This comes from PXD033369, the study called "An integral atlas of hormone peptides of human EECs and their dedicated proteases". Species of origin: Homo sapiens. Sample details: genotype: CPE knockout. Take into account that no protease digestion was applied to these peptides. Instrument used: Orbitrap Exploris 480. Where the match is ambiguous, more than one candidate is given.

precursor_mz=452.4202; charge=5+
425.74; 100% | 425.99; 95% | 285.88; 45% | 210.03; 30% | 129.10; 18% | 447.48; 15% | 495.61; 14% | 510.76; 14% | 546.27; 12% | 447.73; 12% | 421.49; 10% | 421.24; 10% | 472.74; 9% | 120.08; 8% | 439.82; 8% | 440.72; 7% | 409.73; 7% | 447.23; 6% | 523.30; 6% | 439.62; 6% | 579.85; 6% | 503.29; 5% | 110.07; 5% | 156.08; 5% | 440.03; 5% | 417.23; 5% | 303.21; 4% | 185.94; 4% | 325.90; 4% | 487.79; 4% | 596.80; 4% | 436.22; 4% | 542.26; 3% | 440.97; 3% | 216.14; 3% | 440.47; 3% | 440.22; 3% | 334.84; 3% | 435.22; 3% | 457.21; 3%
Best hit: GRGGEPRAYFM(+15.99)SDTREEKR (confidence 90%)
Modified residues: oxidation on M11; Formula: C93H148N32O32S; Monoisotopic mass: 2257.0658 Da; Precursor mass error: -0.5 ppm; Intensity explained: 16%; Neutral mass: 2257.065 Da; Residues whose order the peaks leave open: G1-E5, P6-Y9, S12-D13, T14-E17, K18-R19
Fragment ions:
* 120.08 = immonium F
* 156.08 = b4-NH3^2
* 303.21 = y2
* 409.73 = y6^2
* 439.62 = parent-CH4SO^5
* 439.82 = parent-CH4SO^5 iso1
* 440.03 = parent-CH4SO^5 iso2
* 440.22 = parent-CH4SO^5 iso3
* 457.21 = b5
* 472.74 = b9^2
* 510.76 = y8^2
* 546.27 = b10^2